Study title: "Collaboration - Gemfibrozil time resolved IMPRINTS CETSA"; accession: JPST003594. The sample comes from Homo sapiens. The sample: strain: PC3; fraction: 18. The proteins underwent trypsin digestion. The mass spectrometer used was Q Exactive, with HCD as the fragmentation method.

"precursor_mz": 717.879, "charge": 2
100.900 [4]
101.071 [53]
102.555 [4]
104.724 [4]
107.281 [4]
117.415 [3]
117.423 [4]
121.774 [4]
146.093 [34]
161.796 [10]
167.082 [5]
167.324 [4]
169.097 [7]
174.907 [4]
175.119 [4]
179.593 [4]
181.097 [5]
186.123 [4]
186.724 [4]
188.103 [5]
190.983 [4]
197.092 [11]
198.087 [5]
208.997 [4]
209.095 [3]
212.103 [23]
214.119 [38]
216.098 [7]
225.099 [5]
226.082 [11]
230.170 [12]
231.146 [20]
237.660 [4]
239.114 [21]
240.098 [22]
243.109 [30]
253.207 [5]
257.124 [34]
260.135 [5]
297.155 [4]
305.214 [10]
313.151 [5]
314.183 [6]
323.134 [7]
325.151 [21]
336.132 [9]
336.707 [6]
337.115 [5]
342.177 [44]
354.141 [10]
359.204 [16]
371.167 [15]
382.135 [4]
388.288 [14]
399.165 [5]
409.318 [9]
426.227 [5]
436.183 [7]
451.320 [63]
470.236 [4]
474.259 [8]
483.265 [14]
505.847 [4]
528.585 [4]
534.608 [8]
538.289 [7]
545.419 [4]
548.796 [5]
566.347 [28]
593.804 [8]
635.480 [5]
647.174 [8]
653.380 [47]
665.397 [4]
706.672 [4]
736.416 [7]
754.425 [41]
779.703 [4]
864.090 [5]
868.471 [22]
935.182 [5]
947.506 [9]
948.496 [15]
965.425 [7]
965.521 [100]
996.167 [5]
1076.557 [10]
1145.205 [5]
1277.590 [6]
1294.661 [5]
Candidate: VNQQPNTSDK[TMTpro], probability 0.99
Modifications: a TMTpro tag on K10
Elemental formula: C53[13C]7H100N16[15N]2O22
Cleavages seen: 8 of 9
Protein: Ubiquitin carboxyl-terminal hydrolase 14 (USP14, P54578)
Protein's organism: Homo sapiens
Labelled peaks:
* 965.521 = y6
* 451.320 = y1
* 101.071 = immonium Q
* 653.380 = y3
* 342.177 = b3
* 754.425 = y4
* 214.119 = b2
* 257.124 = internal QQ
* 243.109 = internal NQ
* 566.347 = y2
* 212.103 = internal PN
* 868.471 = y5
* 325.151 = b3-NH3
* 948.496 = y6-NH3
* 371.167 = internal NQQ
* 483.265 = y6(2+)
* 197.092 = b2-NH3
* 1076.557 = y7-NH3
* 305.214 = whole tag
* 947.506 = y6-H2O
* 474.259 = y6-H2O(2+)
* 216.098 = internal NT
* 736.416 = y4-H2O
* 538.289 = y7-H2O(2+)
* 314.183 = a3
* 313.151 = internal PNT
* 188.103 = internal NT-CO
* 198.087 = internal NT-H2O
* 426.227 = y5-NH3(2+)
* 186.123 = a2
* 470.236 = b4